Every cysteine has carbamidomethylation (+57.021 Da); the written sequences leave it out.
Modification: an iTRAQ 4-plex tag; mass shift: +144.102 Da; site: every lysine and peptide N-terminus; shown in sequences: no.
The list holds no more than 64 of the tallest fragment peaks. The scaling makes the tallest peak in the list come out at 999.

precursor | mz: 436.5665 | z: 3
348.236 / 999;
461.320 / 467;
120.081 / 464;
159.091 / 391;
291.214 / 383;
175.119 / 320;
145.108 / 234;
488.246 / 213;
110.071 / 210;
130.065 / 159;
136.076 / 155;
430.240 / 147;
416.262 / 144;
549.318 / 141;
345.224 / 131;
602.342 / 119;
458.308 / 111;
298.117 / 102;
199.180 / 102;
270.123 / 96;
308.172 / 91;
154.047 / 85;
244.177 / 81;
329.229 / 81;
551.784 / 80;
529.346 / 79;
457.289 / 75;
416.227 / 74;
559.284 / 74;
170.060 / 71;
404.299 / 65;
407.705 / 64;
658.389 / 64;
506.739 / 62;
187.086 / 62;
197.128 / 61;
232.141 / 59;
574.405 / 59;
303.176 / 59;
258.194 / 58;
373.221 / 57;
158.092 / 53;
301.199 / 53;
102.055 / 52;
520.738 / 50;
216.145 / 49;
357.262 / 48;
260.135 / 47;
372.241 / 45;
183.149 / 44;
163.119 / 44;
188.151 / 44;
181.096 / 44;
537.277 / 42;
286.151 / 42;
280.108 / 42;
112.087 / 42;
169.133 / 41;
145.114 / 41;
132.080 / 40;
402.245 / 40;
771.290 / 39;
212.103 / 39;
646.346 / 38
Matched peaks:
* 175.119 = y1
* 303.176 = y2
* 416.262 = y3
* 602.342 = y4
* 260.135 = b1
* 373.221 = b2
* 488.246 = b3
* 559.284 = b4
* 158.092 = y1-NH3
* 286.151 = y2-NH3
* 232.141 = a1
* 345.224 = a2
* 112.087 = R-NH3 immonium
* 120.081 = F immonium
* 159.091 = W immonium
* 145.108 = whole tag
Possible identities:
1. DIDAFWLQR	0.99
PTMs: only the fixed ones
Elemental formula: C58[13C]3H90N15[15N]O16
Bonds covered: 8 of 8
Protein: U5 small nuclear ribonucleoprotein 200 kDa helicase (Snrnp200, Q6P4T2)
Protein positions: 262-270
Order not shown by the fragments: none

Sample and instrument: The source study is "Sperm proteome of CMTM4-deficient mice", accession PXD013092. The sample was obtained from Mus musculus. Sample details: material: sperm; itraq mix: Cmtm4 knockout and wild type. Proteins were proteolysed with trypsin. These spectra were measured on Q Exactive.